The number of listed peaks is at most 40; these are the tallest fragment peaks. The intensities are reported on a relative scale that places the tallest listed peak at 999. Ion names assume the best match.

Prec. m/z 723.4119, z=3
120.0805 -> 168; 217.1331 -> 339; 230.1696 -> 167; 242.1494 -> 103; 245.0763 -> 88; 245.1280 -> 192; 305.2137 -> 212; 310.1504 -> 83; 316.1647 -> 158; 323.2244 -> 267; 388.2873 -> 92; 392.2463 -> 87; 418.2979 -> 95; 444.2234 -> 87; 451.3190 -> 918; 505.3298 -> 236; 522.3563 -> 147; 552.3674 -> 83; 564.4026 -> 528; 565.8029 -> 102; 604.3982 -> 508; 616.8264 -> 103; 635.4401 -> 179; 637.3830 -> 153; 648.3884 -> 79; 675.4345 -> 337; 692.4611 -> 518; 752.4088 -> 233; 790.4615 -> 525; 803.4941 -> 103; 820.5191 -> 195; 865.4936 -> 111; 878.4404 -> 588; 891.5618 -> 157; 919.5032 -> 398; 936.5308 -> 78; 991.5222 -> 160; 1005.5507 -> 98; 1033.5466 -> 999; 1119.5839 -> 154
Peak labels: {"Imm-F": 120.0805, "int(PF-28)": 217.1331, "int(GAL)": 242.1494, "int(DE)": 245.0763, "int(PF)": 245.1280, "cleaved tag": 305.2137, "int(PFA)": 316.1647, "b_1": 392.2463, "int(PFAQ)": 444.2234, "y_1": 451.3190, "b_2": 505.3298, "y_2": 564.4026, "b_3": 604.3982, "y_3": 635.4401, "b_4": 675.4345, "y_4": 692.4611, "b_5": 790.4615, "y_5-17": 803.4941, "y_5": 820.5191, "y_6": 891.5618, "b_6": 919.5032, "a_7": 1005.5507, "b_7": 1033.5466}
ID: [TMTpro]-SLVADENPFAQGALK[TMTpro] 99%
Modified residues: a TMTpro tag on the N-terminus and a TMTpro tag on K15
Monoisotopic mass: 2167.2134 Da
Bond coverage: 13 of 14
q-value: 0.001
Source protein: Gelsolin (GSN, P06396)
Species: Homo sapiens
Neutral mass: 2167.214 Da
Cleavage: one end was not made by the enzyme
Order not shown by the fragments: P8-F9

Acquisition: Sample origin: Homo sapiens. Proteolysis: trypsin. MS/MS on Orbitrap Exploris 480, fragmentation by HCD.